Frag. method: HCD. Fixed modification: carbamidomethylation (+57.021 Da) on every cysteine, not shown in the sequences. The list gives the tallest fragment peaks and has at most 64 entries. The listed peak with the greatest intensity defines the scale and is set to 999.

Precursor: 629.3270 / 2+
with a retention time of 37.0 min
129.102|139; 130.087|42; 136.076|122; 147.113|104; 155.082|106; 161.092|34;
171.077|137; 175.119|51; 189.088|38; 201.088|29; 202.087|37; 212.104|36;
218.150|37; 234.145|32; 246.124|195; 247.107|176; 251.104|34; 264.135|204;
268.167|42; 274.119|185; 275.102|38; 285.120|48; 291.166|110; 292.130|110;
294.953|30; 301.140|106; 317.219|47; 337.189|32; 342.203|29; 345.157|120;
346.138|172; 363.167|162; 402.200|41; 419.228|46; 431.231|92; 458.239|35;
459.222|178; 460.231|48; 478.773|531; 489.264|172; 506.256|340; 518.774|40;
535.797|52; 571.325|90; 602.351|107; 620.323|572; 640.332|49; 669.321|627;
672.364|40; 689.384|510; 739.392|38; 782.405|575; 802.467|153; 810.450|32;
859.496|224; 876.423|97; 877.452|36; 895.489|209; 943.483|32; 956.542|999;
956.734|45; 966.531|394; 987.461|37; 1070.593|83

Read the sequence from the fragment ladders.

For the precursor at m/z 629.3270 in charge state 2+, the neutral mass is 1256.639 Da.

y ladder (C-terminus first), start = water + proton (19.018):
y1 147.113: +128.095 = K
y2 234.145: +87.032 = S
y3 291.166: +57.021 = G
y4 419.228: +128.062 = Q
y5 506.256: +87.028 = S
y6 669.321: +163.065 = Y
y7 782.405: +113.084 = L/I
y8 895.489: +113.084 = L/I
y9 966.531: +71.042 = A
The last y ion falls 291.12 short of MH+, which corresponds to possibly Q + Y (order not shown)

From the N-terminus, the b series, with one proton (1.007) as its origin:
b2 292.130: +291.123 = possibly Q + Y (order not shown)
b3 363.167: +71.037 = A

Result: <gap 291.123>ALLYSQGSK, incomplete where a mass is shown. Each L may be isoleucine.

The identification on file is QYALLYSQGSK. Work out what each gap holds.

Gap 291.123 -> QY (291.122)
Calculated mass 1256.640 Da; observed 1256.639 Da.

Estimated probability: 0.99
Interpreted peaks: 129.10 y1-H2O, 130.09 y1-NH3, 136.08 Y immonium, 147.11 y1, 234.15 y2, 251.10 int YS, 264.14 a2, 274.12 b2-H2O, 275.10 b2-NH3, 291.17 y3, 292.13 b2, 345.16 b3-H2O, 346.14 b3-NH3, 363.17 b3, 402.20 y4-NH3, 419.23 y4, 458.24 b4-H2O, 459.22 b4-NH3, 506.26 y5, 571.33 b5-H2O, 620.32 precursor-H2O++, 669.32 y6, 782.41 y7, 895.49 y8, 966.53 y9